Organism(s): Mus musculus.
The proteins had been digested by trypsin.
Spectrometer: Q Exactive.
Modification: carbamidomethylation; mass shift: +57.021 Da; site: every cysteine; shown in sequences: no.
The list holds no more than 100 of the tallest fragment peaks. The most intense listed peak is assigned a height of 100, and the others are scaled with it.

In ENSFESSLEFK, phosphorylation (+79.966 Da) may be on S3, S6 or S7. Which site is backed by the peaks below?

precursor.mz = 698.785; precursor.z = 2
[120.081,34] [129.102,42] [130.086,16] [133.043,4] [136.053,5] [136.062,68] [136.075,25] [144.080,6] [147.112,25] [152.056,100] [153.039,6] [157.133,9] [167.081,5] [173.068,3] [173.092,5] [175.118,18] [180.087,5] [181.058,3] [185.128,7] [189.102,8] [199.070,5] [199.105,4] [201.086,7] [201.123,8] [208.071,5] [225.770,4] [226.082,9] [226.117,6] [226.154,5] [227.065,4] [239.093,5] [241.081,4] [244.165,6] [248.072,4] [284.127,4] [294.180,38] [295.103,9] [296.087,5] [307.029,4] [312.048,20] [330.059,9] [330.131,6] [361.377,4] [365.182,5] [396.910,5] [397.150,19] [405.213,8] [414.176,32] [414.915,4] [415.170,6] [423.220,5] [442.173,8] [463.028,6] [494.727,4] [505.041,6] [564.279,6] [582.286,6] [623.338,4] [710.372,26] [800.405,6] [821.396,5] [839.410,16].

The ions y6 at 710.372 and y7 at 839.410 fit S3 and not S6. The fragment evidence, y5 at 623.338, y6 at 710.372 and y7 at 839.410, agrees with S3 but not with S7. S3 bears the modification, and the peptide is ENS(+79.97)FESSLEFK.

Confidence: high
Ions assigned: 120.081 = imm F, 129.102 = y1-H2O, 130.086 = y1-NH3, 147.112 = y1, 226.082 = b2-H2O, 227.065 = b2-NH3, 294.180 = y2, 405.213 = y3-H2O, 423.220 = y3, 623.338 = y5, 710.372 = y6, 821.396 = y7-H2O, 839.410 = y7